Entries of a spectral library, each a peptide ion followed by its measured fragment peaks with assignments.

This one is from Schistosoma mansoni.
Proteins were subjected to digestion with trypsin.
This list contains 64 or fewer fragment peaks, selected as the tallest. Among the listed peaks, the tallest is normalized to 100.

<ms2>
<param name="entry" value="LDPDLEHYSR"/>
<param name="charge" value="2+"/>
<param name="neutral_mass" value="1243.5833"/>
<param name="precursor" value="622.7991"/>
<mz>86.097 87.056 101.071 102.055 110.071 115.087 120.081 127.087 129.102 130.086 136.076 141.102 147.113 149.023 157.133 159.076 169.097 169.133 173.128 175.119 183.113 185.092 185.164 187.144 189.069 197.128 199.181 201.123 212.103 213.087 215.139 225.134 229.119 239.093 240.170 242.150 244.165 260.198 261.156 262.139 268.164 288.203 341.218 384.734 391.200 451.228 485.309 487.250 517.783 543.337 562.273 671.409 691.314 727.339 745.438 768.461 804.399 817.398 919.433 956.516 977.424 1016.477 1090.506 1246.652</mz>
<I>100.0 6.4 14.4 12.7 42.5 6.5 29.2 48.1 60.4 19.4 54.7 9.6 28.5 19.7 9.3 5.4 5.8 5.5 17.7 27.3 6.7 9.9 5.9 6.2 7.5 13.1 4.8 12.5 8.0 12.7 7.7 7.3 5.3 5.0 11.5 3.7 7.5 4.7 3.7 7.3 4.6 8.6 5.4 7.1 8.4 13.2 5.0 4.4 3.8 4.3 10.7 3.7 6.8 3.8 5.6 5.1 8.1 7.6 6.4 6.2 19.3 12.7 5.9 5.9</I>
<label>"imm(L/I)" "" "" "imm(E)" "imm(H)" "" "" "" "" "" "imm(Y)" "" "" "" "" "" "" "" "" "y1" "" "" "" "" "" "" "" "a2" "" "" "" "" "b2" "" "" "" "" "" "" "" "" "" "" "" "" "" "" "" "" "" "y4" "" "y5" "" "" "" "y6" "" "y7" "" "" "y8" "" ""</label>
</ms2>
Confidence: 99%

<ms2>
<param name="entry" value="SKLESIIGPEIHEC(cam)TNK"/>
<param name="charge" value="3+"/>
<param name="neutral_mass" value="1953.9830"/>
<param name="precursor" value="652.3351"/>
<mz>136.076 144.081 147.113 149.023 171.112 173.128 175.119 199.108 199.180 201.123 209.092 215.139 216.098 219.149 226.118 227.102 233.165 243.132 244.092 247.144 260.196 261.158 285.228 307.143 309.155 310.143 311.209 312.155 329.218 330.165 349.191 363.203 381.213 394.214 403.156 407.265 409.208 431.260 522.231 554.335 564.271 635.317 671.388 764.366 788.335 815.417 819.401 834.450 861.441 862.412 876.445 877.449 947.510 948.500 990.537 1060.576 1061.574 1062.563 1127.512 1128.528 1174.663 1184.535 1186.528 1297.624</mz>
<I>35.5 20.1 51.0 14.1 16.5 39.0 44.6 15.1 14.1 27.3 17.3 18.6 13.5 21.8 24.9 15.2 16.1 24.6 20.2 63.3 34.9 13.8 16.6 18.2 13.5 21.0 15.8 25.1 15.2 26.2 13.3 13.3 25.8 56.1 16.7 38.7 19.0 31.6 15.6 15.9 24.5 31.9 18.5 40.7 47.8 13.2 22.8 28.7 17.8 28.9 17.1 76.7 45.0 17.8 16.3 14.7 37.3 68.0 16.7 19.3 23.8 100.0 14.3 21.6</I>
<label>"" "" "y1" "" "" "" "" "b2-NH3" "" "" "" "" "" "" "" "" "" "" "" "" "" "y2" "" "" "" "" "b3-H2O" "internal LES-H2O" "b3" "internal LES" "" "" "" "" "" "" "" "" "y4" "" "y9++" "" "" "" "y6" "" "" "" "y15-H2O++" "" "" "" "" "" "" "" "" "" "y9" "" "" "y10" "" "y11"</label>
</ms2>
Confidence: 99%

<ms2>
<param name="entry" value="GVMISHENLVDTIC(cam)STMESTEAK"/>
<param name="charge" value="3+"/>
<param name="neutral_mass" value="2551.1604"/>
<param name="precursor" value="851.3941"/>
<mz>175.119 185.091 185.165 197.129 201.123 213.159 215.139 226.118 252.110 260.196 274.121 274.187 298.140 318.181 353.219 362.171 371.228 399.225 403.230 437.290 458.171 535.269 571.254 664.313 675.337 718.320 733.437 754.355 795.357 802.417 804.476 846.387 868.398 875.518 896.395 897.442 914.495 976.571 981.478 983.438 1025.536 1039.472 1040.465 1043.538 1044.526 1047.600 1080.545 1101.586 1118.621 1139.536 1143.457 1156.622 1195.581 1270.707 1271.650 1278.612 1296.629 1370.718 1497.797 1559.771 1642.810 1659.817 1701.895 1722.834</mz>
<I>13.5 5.3 9.4 8.9 10.4 9.8 5.5 5.3 6.1 5.5 6.1 5.7 5.7 14.0 5.0 11.5 9.5 5.5 7.3 6.8 5.8 9.2 10.9 6.5 4.9 5.6 7.6 5.3 11.2 7.8 11.7 6.9 15.2 7.0 6.2 6.7 100.0 6.1 24.3 11.6 5.3 5.3 10.8 24.5 5.1 14.8 13.6 6.4 5.8 7.0 19.3 20.2 7.6 5.6 48.5 13.4 8.6 12.3 7.4 6.7 8.4 25.9 35.8 6.5</I>
<label>"" "" "" "" "y2-NH3" "" "" "" "" "" "" "" "" "" "" "" "" "" "" "" "" "y5" "" "y6" "" "" "" "b7" "y7" "" "" "" "b8" "" "y8" "" "" "" "b9" "y9" "" "" "" "" "" "" "b10" "" "" "" "y10" "" "b11" "" "" "b12-H2O" "b12" "" "" "" "" "" "" ""</label>
</ms2>
Confidence: 99%

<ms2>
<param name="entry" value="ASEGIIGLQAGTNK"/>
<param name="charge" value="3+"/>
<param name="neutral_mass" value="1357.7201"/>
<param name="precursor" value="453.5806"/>
<mz>101.071 102.055 110.072 113.071 120.081 129.066 129.103 130.087 136.076 143.118 147.113 155.082 159.076 171.113 175.119 183.076 187.072 187.144 197.129 199.072 217.082 226.118 227.139 242.150 244.129 254.150 261.156 270.109 274.103 281.124 299.172 323.136 327.130 345.141 359.194 362.204 369.178 384.187 387.189 395.194 401.213 412.220 413.203 419.225 430.229 440.214 458.225 470.226 472.253 487.253 490.262 497.237 515.248 526.288 539.281 599.303 601.294 610.321 618.321 628.330 731.402 771.401 788.427 901.514</mz>
<I>38.6 19.0 24.8 9.5 18.7 6.8 66.1 12.6 18.2 46.4 26.1 8.8 32.6 22.8 6.1 6.5 12.5 6.6 8.7 10.2 9.5 21.6 4.7 10.4 8.5 9.6 60.8 5.0 23.3 14.1 9.7 8.1 12.9 24.3 7.1 11.8 7.5 4.8 13.4 5.6 14.9 4.7 14.1 65.5 23.3 19.6 18.2 4.6 9.5 8.7 100.0 10.3 9.4 4.7 4.6 15.7 77.1 17.0 36.0 12.5 9.0 21.9 59.5 13.9</I>
<label>"imm(Q)" "imm(E)" "" "" "" "internal AG" "y1-H2O" "y1-NH3" "" "internal GI-CO" "y1" "" "b2" "internal GI" "" "" "internal EG" "" "" "internal SE-H2O" "internal SE" "" "" "internal LQ" "y2-NH3" "" "y2" "b3-H2O" "internal SEG" "" "internal GLQ" "" "b4-H2O" "b4" "" "y3" "" "" "internal SEGI" "" "y4-H2O" "" "" "y4" "a5" "b5-H2O" "b5" "" "y5-H2O" "" "y5" "" "" "" "" "" "y6-NH3" "b7-H2O" "y6" "b7" "y7" "y8-NH3" "y8" "y9"</label>
</ms2>
Confidence: 99%

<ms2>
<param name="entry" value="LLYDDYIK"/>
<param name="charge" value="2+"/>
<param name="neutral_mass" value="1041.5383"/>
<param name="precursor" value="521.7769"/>
<mz>74.060 80.674 80.677 80.680 80.683 84.045 84.082 86.097 101.071 102.055 110.072 120.081 129.103 130.087 136.076 147.113 167.056 173.129 175.119 183.150 199.181 227.175 249.160 251.104 260.198 279.097 299.063 301.058 309.155 392.183 394.125 423.261 451.223 507.209 529.194 538.288 557.188 575.281 598.299 632.335 642.280 653.315 670.277 699.342 703.374 733.781 816.378 929.459</mz>
<I>1.9 1.4 2.1 2.5 3.0 6.5 6.2 100.0 2.9 1.5 4.2 11.2 7.3 4.2 16.1 6.7 1.4 2.2 2.3 2.6 31.7 4.7 4.2 2.3 6.2 5.5 2.7 3.5 1.1 1.4 28.9 5.4 1.2 5.0 14.7 7.6 6.0 4.7 1.0 1.7 4.2 6.7 2.1 1.2 1.1 1.2 27.4 6.0</I>
<label>"" "" "" "" "" "" "imm(K-NH3)" "imm(L/I)" "" "" "" "" "y1-H2O" "y1-NH3" "imm(Y)" "y1" "" "" "" "" "a2" "b2" "" "internal YD-CO" "y2" "internal YD" "" "" "" "internal LYD" "internal YDD" "y3" "" "internal LYDD" "" "y4" "internal YDDY" "" "" "" "" "y5" "" "" "" "" "y6" "y7"</label>
</ms2>
Confidence: 99%